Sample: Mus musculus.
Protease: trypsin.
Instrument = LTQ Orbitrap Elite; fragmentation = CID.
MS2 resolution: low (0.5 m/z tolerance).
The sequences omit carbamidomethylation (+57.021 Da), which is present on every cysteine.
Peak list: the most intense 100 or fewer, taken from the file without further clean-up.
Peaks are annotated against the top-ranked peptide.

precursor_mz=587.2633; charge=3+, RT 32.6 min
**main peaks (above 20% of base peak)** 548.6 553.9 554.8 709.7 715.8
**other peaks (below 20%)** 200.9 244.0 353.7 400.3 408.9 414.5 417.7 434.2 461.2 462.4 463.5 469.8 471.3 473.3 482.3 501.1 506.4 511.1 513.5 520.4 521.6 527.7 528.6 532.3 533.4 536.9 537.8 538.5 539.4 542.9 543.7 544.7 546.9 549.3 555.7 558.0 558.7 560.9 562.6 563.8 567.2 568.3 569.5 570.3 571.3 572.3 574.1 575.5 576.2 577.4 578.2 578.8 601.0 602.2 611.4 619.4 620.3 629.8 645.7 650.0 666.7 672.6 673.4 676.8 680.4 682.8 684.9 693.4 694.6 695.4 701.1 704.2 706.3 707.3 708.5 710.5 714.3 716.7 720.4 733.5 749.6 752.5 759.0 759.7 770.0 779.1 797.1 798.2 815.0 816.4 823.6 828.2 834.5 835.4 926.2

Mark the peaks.
* 532.3 = y5
* 619.4 = y6 +S
* 706.3 = y7 +S
* 482.3 = y9^2 +EQ
* 546.9 = y10^2 +E
* 759.0 = y13^2 +KS[Phospho]E
* 549.3 = y14^3 +E
* 527.7 = b8^2
* 571.3 = b9^2 +S
* 709.7 = y13-H3PO4^2
* 562.6 = b9-H2O^2 or b9-NH3^2
* 554.8 = precursor-H3PO4^3
* 620.3 = y6 M+1
* 707.3 = y7 M+1

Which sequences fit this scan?
NEKS[Phospho]EEEQSSASVKK
Match confidence: high
Other possibilities: none close